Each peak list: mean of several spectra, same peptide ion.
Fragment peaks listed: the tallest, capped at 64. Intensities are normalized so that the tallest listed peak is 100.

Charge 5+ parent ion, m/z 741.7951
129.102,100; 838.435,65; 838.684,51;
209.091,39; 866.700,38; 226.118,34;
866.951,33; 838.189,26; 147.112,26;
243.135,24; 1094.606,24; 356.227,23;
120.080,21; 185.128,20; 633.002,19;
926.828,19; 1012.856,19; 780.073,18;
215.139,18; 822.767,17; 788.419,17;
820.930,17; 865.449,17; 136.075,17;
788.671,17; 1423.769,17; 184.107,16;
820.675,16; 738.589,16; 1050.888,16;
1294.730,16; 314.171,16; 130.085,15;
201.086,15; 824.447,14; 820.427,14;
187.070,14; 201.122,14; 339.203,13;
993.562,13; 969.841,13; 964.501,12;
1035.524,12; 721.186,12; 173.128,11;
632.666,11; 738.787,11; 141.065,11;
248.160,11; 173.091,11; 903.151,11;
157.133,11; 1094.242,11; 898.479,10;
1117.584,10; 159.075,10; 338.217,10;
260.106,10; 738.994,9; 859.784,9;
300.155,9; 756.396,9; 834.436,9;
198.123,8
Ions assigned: {"147.112": "y1 +K", "248.160": "y2 +T", "632.666": "y15+++", "756.396": "y18+++ +KQD", "780.073": "y19+++ +A", "822.767": "y20+++ +K", "865.449": "y21+++ +Q", "903.151": "y22+++ +L", "926.828": "y23+++ +A", "969.841": "y24+++ +E", "1012.856": "y25+++ +E", "356.227": "b3 +NKL", "129.102": "y1-H2O", "130.085": "y1-NH3", "173.091": "y3-NH3++", "226.118": "b2-NH3", "338.217": "b3-H2O", "339.203": "b3-NH3", "314.171": "internal LAE", "136.075": "immonium Y", "633.002": "y15+++ M+1"}
Best candidate: NKLAELEEALQKAKQDMARLLREYQELMNTK
Estimated probability: 90%
Close rivals: n/a
Modifications: none; Elemental formula: C159H270N46O51S2; Intensity explained: 36%; Protein: Keratin, type II cytoskeletal 5 (KRT5, P13647); Location: 430-460; Species: Homo sapiens

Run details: The sample material stems from Homo sapiens. Frag. method: HCD.